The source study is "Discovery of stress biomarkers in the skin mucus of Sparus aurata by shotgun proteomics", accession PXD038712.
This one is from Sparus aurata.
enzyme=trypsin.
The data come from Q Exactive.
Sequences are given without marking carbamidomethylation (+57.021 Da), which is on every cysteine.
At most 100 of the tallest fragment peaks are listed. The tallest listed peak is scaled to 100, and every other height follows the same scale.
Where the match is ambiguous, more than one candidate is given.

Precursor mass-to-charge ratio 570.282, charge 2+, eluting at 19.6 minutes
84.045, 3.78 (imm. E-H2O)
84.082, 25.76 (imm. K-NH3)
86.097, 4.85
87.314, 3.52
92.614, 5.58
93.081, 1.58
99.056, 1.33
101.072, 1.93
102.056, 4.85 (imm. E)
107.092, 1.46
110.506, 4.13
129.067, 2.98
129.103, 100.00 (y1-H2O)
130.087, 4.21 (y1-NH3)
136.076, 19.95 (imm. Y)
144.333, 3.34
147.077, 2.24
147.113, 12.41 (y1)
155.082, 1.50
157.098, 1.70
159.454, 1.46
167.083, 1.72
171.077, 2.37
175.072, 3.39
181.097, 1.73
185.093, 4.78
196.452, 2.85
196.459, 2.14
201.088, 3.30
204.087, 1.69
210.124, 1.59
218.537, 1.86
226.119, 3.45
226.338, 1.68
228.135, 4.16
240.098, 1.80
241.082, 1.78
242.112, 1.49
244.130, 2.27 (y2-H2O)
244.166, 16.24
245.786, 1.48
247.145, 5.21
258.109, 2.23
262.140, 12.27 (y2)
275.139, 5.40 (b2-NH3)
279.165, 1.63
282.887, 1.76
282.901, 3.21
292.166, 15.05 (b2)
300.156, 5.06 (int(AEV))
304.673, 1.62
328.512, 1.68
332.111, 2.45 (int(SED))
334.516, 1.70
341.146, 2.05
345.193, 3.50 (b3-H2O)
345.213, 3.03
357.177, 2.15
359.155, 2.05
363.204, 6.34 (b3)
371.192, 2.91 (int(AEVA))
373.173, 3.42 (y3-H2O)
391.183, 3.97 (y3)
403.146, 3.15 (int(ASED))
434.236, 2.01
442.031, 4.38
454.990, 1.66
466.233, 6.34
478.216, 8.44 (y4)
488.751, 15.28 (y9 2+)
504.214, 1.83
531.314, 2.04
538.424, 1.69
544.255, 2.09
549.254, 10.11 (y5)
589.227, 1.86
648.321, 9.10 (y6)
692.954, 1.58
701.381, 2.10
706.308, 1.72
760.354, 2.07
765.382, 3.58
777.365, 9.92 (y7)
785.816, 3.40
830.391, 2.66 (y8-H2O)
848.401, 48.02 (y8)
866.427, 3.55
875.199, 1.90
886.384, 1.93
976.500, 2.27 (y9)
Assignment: YKAEVASEDK - 0.99
PTMs: none | Formula: C49H78N12O19 | Calculated monoisotopic mass: 1138.5506 Da | Bonds covered: 9 of 9 | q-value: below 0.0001 | From protein: 14-3-3 domain-containing protein (ywhaz, A0A671TNW1) | Organism: Sparus aurata | Precursor neutral mass: 1138.549 Da | Residues the ladder does not order: none